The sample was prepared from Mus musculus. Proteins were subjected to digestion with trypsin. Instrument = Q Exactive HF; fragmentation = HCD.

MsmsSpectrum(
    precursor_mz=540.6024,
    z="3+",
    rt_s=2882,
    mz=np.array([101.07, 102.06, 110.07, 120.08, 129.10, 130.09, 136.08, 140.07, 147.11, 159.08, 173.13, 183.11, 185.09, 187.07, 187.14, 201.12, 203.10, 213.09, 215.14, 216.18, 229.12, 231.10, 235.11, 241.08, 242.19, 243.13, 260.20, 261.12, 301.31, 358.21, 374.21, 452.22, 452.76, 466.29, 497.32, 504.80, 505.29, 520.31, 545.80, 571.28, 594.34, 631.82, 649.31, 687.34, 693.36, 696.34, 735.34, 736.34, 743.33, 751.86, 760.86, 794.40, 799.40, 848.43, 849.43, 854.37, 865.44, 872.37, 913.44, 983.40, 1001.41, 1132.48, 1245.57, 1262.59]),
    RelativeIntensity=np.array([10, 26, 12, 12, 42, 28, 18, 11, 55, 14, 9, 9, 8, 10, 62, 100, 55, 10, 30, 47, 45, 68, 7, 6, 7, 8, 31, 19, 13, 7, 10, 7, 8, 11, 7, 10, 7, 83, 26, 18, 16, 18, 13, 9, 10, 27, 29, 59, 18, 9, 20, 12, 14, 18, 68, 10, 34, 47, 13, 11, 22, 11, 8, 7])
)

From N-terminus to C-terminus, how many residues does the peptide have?
Its length is 14 residues.

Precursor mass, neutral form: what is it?
1618.785 Da, where the mass equals 3 times (m/z − 1.00728).

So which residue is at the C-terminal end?
Lysine, i.e. K.

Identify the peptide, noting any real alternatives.
VEEGDGEIRDPYLK
How sure: high
Could also be: none in contention

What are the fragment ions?
102.06: Imm-E, 129.10: y1-H2O+, 130.09: y1-NH3+, 136.08: Imm-Y, 147.11: y1+, 201.12: a2+, 229.12: b2+, 242.19: y2-H2O+, 260.20: y2+, 374.21: internal PYL, 452.76: y7++, 520.31: y4+, 545.80: y9++, 631.82: y11++, 687.34: y12-H2O++, 696.34: y12++, 751.86: y13-H2O++, 760.86: y13++
Likely also present: DAVRELDNLQYRK (3+, m/z 540.62): 187.07: b2+, 571.28: b5+, 594.34: y4+, 799.40: b7+, 913.44: b8+